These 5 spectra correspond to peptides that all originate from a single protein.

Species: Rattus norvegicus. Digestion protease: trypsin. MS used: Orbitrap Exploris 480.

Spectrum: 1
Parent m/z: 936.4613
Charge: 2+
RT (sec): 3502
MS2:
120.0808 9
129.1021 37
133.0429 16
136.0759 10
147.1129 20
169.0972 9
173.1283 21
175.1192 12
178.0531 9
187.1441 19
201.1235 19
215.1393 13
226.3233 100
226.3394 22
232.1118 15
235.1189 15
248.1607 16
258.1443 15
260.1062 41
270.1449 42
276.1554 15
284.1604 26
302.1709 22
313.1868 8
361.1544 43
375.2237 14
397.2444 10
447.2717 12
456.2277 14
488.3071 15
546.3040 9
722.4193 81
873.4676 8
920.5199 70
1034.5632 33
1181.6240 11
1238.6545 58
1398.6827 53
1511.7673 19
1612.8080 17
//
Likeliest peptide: VC(+57.02)TLC(+57.02)GFNPTPHLVEK
Estimated probability: 0.99
Other candidates: none close
Ion assignments:
* 120.0808 = immonium F
* 129.1021 = y1-H2O+
* 133.0429 = immonium C(cam)
* 147.1129 = y1+
* 187.1441 = TL-CO internal
* 215.1393 = TL internal
* 232.1118 = a2+
* 235.1189 = PH internal
* 258.1443 = y2-H2O+
* 260.1062 = b2+
* 276.1554 = y2+
* 361.1544 = b3+
* 375.2237 = y3+
* 447.2717 = PHLV internal
* 456.2277 = b4-H2O+
* 488.3071 = y4+
* 546.3040 = PTPHL internal
* 722.4193 = y6+
* 920.5199 = y8+
* 1034.5632 = y9+
* 1181.6240 = y10+
* 1238.6545 = y11+
* 1398.6827 = y12+
* 1511.7673 = y13+
* 1612.8080 = y14+

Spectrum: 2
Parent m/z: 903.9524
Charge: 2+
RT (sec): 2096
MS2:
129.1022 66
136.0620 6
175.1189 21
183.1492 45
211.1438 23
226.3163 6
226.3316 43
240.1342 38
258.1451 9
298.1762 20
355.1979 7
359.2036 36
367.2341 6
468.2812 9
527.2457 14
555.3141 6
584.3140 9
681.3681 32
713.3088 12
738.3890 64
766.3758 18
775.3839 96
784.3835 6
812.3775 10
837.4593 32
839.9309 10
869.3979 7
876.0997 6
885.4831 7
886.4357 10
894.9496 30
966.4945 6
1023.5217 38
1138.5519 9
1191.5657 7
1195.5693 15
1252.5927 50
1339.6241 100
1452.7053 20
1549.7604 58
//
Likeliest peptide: EKPLSGGDGEVGPPQPSR
Estimated probability: 0.99
Other candidates: none close
Ion assignments:
* 175.1189 = y1+
* 183.1492 = PL-CO internal
* 211.1438 = PL internal
* 240.1342 = b2-H2O+
* 258.1451 = b2+
* 298.1762 = PLS internal
* 355.1979 = b3+
* 359.2036 = y3+
* 468.2812 = b4+
* 527.2457 = PLSGGD internal
* 555.3141 = b5+
* 584.3140 = y5+
* 681.3681 = y6+
* 738.3890 = y7+
* 766.3758 = b8-H2O+
* 775.3839 = y16++
* 784.3835 = b8+
* 837.4593 = y8+
* 894.9496 = p-H2O++
* 966.4945 = y9+
* 1023.5217 = y10+
* 1138.5519 = y11+
* 1195.5693 = y12+
* 1252.5927 = y13+
* 1339.6241 = y14+
* 1452.7053 = y15+
* 1549.7604 = y16+

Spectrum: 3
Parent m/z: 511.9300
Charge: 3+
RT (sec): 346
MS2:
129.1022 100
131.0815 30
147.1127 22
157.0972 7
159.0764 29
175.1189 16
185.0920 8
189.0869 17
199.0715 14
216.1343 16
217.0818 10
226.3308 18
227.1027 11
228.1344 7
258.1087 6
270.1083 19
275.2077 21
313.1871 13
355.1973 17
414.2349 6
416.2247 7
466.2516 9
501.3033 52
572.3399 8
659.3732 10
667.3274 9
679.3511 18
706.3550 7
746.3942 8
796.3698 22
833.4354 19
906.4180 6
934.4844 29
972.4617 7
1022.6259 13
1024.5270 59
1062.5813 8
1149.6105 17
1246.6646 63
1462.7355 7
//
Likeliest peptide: ASEPSKTSSSAPEKK
Estimated probability: 0.99
Other candidates: none close
Ion assignments:
* 129.1022 = y1-H2O+
* 131.0815 = a2+
* 147.1127 = y1+
* 157.0972 = PS-CO internal
* 159.0764 = b2+
* 185.0920 = PS internal
* 189.0869 = TS internal
* 199.0715 = SE-H2O internal
* 216.1343 = SK internal
* 217.0818 = SE internal
* 227.1027 = EP internal
* 270.1083 = b3-H2O+
* 275.2077 = y2+
* 313.1871 = PSK internal
* 355.1973 = PEK internal
* 414.2349 = PSKT internal
* 416.2247 = y12+++
* 501.3033 = y4+
* 572.3399 = y5+
* 659.3732 = y6+
* 679.3511 = y13-H2O++
* 833.4354 = y8+
* 934.4844 = y9+
* 1062.5813 = y10+
* 1149.6105 = y11+
* 1246.6646 = y12+
* 1462.7355 = y14+

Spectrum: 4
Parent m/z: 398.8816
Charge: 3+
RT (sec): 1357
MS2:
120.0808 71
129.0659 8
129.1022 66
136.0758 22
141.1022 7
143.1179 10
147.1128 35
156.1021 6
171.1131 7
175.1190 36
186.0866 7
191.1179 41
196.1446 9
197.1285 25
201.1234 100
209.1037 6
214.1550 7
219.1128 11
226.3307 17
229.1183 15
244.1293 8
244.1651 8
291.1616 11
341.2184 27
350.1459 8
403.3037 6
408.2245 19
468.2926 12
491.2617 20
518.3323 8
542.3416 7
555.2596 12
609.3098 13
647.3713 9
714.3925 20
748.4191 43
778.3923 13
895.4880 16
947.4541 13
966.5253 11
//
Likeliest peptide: DLAFTEDKKK
Estimated probability: 0.90
Other candidates: none close
Ion assignments:
* 120.0808 = immonium F
* 129.1022 = y1-H2O+
* 147.1128 = y1+
* 201.1234 = a2+
* 229.1183 = b2+
* 403.3037 = y3+
* 518.3323 = y4+
* 647.3713 = y5+
* 748.4191 = y6+
* 895.4880 = y7+
* 966.5253 = y8+

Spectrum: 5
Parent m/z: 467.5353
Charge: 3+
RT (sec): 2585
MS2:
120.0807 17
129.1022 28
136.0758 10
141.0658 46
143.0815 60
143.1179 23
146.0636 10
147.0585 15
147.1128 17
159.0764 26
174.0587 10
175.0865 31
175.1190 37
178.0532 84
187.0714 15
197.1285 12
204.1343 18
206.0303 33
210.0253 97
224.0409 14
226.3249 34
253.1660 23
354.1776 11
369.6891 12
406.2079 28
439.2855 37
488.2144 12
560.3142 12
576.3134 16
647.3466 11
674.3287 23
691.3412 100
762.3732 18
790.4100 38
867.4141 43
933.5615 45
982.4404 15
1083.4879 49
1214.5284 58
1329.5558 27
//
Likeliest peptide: ADMTDEEFMRR
Estimated probability: 0.99
Other candidates: none close
Ion assignments:
* 120.0807 = immonium F
* 159.0764 = a2+
* 175.1190 = y1+
* 187.0714 = b2+
* 369.6891 = y5++
* 867.4141 = y6+
* 982.4404 = y7+
* 1083.4879 = y8+
* 1214.5284 = y9+
* 1329.5558 = y10+

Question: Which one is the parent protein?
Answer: Protein bassoon (Bsn, O88778).